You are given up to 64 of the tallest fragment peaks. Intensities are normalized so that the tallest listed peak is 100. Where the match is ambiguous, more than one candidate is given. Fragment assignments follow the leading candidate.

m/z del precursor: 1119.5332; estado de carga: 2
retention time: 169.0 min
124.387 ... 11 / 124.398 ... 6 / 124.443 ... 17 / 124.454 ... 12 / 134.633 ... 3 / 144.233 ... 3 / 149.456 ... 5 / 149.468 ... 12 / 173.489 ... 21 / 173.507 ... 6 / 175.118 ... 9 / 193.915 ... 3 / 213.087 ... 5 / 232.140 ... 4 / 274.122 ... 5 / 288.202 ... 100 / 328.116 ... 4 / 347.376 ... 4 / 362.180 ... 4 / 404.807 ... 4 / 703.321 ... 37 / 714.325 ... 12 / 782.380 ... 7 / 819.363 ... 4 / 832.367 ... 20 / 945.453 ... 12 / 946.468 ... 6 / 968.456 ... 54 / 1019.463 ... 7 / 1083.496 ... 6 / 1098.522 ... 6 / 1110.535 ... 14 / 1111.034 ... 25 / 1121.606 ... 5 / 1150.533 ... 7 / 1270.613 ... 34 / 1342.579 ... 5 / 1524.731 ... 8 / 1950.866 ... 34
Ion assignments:
- y1, 175.118
- y2, 288.202
- b6, 714.325
- y6, 782.380
- y16-17^2+, 946.468
- y8, 968.456
- y9, 1083.496
- parent-18^2+, 1110.535
- parent-17^2+, 1111.034
- b11, 1270.613
- y13, 1524.731
- b17, 1950.866
First choice: C[+39.9949]SVIRDSLLQDGEFTMDLR
Est. probability: 0.35
Close rivals: none of these (0.65)

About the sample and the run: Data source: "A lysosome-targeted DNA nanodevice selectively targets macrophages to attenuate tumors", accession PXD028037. Sample organism: Mus musculus. The proteins were cleaved with trypsin. Mass spectrometer Orbitrap Fusion Lumos, fragmentation HCD.